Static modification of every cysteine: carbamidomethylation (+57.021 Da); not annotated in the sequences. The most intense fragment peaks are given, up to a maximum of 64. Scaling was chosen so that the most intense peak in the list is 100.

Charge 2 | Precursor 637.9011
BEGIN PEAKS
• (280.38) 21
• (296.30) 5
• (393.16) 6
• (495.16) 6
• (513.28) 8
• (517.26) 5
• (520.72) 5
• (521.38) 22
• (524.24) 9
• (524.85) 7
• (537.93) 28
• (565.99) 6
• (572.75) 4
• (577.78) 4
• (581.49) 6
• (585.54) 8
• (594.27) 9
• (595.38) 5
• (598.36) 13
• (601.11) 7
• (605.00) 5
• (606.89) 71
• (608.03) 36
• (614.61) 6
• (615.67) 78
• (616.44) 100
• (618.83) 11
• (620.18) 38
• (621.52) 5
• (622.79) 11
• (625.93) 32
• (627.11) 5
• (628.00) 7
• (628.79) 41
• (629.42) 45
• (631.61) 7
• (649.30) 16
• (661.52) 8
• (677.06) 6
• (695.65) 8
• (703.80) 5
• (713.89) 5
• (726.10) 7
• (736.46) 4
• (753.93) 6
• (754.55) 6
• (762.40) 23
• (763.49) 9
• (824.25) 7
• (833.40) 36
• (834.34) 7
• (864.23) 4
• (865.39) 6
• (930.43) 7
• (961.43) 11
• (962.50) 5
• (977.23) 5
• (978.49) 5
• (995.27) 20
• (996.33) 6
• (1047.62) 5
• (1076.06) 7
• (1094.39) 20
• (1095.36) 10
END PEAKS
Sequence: ISLQAIQQLVR(+6) (0.99)
Mods: a heavy SILAC label on R11; Elemental formula: C50[13C]6H101N17O16; Monoisotopic mass: 1273.7813 Da; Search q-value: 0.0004; Species: Mus musculus; Order not fixed by the main ion series: I1-S2
Ion assignments: 280.38 = y2; 393.16 = y3; 521.38 = y4; 649.30 = y5; 762.40 = y6; 833.40 = y7; 961.43 = y8; 537.93 = y9++; 513.28 = b5; 995.27 = b9; 1094.39 = b10; 495.16 = b5-H2O; 736.46 = b7-H2O; 865.39 = b8-NH3; 978.49 = b9-NH3; 598.36 = a6; 628.79 = precursor-H2O++; 763.49 = y6 iso1; 834.34 = y7 iso1; 962.50 = y8 iso1; 996.33 = b9 iso1; 1095.36 = b10 iso1

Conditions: Species: Mus musculus. TtT/GF cells SILAC-labelled (light Arg/Lys vs 13C6 Arg/Lys); vehicle (light) mixed with TGFβ or SB431542 (heavy) samples; proteins fractionated into about 24 fractions; LC-MS/MS on LTQ Orbitrap. Conditions of this sample: strain: TtT/GF; material: cultured cells; silac mix: vehicle (light) and SB431542 TGFβ receptor I inhibitor (heavy); fraction: fraction 24. Enzyme used for proteolysis: trypsin. Acquisition was done on LTQ Orbitrap. The fragment scans are low resolution (about ±0.5 m/z).